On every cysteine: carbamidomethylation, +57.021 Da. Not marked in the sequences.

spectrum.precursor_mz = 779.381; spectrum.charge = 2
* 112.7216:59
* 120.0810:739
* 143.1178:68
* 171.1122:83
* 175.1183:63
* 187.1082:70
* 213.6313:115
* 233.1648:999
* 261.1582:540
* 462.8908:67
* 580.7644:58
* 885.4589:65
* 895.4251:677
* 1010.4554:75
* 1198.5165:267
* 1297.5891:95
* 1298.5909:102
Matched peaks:
y1 +R	175.1183
y7	895.4251
y8 +D	1010.4554
y10 +ST	1198.5165
y11 +V	1297.5891
b2 +FI	261.1582
a2	233.1648
internal-VS	187.1082
imm(F)	120.0810
y11 13C	1298.5909
Proposed sequence: FIVSTDPEEHVER
How sure: 0.90
PTMs: none | Matched intensity: 88% | Bonds covered: 5 of 12 | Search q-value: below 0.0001 | Precursor neutral mass: 1556.747 Da | Order not fixed by the main ion series: F1-I2, S4-T5, P7-E12

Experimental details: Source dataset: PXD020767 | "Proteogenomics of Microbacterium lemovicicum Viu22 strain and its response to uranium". Organism(s): Microbacterium sp. LEw-1055. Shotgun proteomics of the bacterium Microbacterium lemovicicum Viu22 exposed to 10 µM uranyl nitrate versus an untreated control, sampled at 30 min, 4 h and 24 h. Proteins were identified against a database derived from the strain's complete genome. Sample details: strain: Viu22. The digesting enzyme was trypsin. Tandem mass spectra were obtained on Q Exactive HF.